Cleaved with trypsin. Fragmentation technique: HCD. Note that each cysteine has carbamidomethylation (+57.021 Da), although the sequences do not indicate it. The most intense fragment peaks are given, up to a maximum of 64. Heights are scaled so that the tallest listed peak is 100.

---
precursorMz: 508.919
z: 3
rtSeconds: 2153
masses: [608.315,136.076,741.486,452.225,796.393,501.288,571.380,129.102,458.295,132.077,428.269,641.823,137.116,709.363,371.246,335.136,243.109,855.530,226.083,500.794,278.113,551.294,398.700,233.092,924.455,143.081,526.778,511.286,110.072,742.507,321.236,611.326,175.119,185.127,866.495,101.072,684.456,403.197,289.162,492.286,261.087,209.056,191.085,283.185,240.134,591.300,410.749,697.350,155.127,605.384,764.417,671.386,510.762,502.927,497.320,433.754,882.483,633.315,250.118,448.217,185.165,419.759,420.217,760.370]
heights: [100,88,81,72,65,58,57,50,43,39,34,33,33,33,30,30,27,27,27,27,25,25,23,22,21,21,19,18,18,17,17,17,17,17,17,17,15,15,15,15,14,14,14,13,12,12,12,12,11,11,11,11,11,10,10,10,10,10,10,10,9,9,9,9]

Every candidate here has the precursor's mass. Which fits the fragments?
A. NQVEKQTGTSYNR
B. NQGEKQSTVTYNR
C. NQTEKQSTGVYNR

NQTEKQSTGVYNR, option C. The number of matched b and y ions is 5 for A, 5 for B and 13 for C.

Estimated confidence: 0.99
Assigned peaks: Imm-Q at 101.072, Imm-Y at 136.076, y1 at 175.119, b2-NH3 at 226.083, b2 at 243.109, y2 at 289.162, y7²⁺ at 398.700, y3 at 452.225, y9²⁺ at 526.778, y4 at 551.294, y10²⁺ at 591.300, y5 at 608.315, y11-NH3²⁺ at 633.315, y11²⁺ at 641.823, y6 at 709.363, y7 at 796.393, y8 at 924.455